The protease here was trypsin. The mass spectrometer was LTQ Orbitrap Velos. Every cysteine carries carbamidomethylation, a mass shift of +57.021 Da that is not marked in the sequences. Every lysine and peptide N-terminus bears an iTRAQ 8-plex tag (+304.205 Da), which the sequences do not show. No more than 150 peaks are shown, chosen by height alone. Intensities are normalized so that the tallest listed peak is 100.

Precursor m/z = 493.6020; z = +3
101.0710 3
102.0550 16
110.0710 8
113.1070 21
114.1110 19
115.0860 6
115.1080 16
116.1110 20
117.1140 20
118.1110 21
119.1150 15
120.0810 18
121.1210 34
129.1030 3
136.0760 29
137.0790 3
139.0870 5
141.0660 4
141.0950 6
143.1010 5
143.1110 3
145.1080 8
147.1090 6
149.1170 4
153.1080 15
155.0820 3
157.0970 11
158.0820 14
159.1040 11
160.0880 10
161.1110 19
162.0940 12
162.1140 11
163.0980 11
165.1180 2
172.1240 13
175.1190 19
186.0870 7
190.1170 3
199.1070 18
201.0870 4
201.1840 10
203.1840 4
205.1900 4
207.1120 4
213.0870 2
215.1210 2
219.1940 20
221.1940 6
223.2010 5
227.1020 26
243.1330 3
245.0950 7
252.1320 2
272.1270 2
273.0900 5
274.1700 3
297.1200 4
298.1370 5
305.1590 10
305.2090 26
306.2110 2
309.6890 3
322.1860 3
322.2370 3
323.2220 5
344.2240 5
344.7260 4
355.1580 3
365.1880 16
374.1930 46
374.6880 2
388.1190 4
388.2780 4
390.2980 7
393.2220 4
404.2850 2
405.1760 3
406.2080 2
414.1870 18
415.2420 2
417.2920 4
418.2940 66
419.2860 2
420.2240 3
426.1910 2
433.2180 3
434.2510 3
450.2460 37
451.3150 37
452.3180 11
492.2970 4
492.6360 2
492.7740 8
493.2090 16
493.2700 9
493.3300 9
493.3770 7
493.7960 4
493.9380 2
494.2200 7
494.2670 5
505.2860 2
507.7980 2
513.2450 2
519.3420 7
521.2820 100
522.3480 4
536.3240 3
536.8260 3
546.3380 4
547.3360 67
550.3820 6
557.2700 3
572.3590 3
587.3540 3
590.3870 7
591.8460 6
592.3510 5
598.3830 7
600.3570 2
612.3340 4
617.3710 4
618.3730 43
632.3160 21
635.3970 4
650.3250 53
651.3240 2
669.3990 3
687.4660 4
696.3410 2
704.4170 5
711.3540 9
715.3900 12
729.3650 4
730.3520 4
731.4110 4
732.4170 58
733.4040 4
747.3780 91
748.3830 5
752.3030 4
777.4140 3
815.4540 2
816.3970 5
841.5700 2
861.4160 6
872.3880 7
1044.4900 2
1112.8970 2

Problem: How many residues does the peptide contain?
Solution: 11 residues.

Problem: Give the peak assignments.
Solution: 175.1190 y(1) +R, 322.1860 y(2) +F, 393.2220 y(3) +A, 450.2460 y(4) +G, 521.2820 y(5) +A, 650.3250 y(6) +E, 747.3780 y(7) +P, 374.1930 y(7) 2+, 861.4160 y(8) +N, 418.2940 b(1) +I, 547.3360 b(2) +E, 618.3730 b(3) +A, 732.4170 b(4) +N, 305.1590 y(2)-NH3, 433.2180 y(4)-NH3, 632.3160 y(6)-H2O, 729.3650 y(7)-H2O, 730.3520 y(7)-NH3, 365.1880 y(7)-H2O 2+, 1044.4900 y(10)-NH3, 600.3570 b(3)-H2O, 715.3900 b(4)-NH3, 390.2980 a(1), 519.3420 a(2), 590.3870 a(3), 704.4170 a(4), 186.0870 internal AN, 199.1070 internal PE-CO, 201.0870 internal EA, 227.1020 internal PE, 298.1370 internal PEA, 355.1580 internal PEAG, 102.0550 imm E, 305.2090 tag ion, 113.1070 tag reporter, 114.1110 tag reporter, 115.1080 tag reporter, 116.1110 tag reporter, 117.1140 tag reporter, 118.1110 tag reporter, 119.1150 tag reporter, 121.1210 tag reporter, 306.2110 tag ion 13C, 651.3240 y(6) 13C, 748.3830 y(7) 13C

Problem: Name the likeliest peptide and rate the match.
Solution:
* IEANPEAGAFR | firm

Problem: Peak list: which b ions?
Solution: b1, b2, b3 and b4.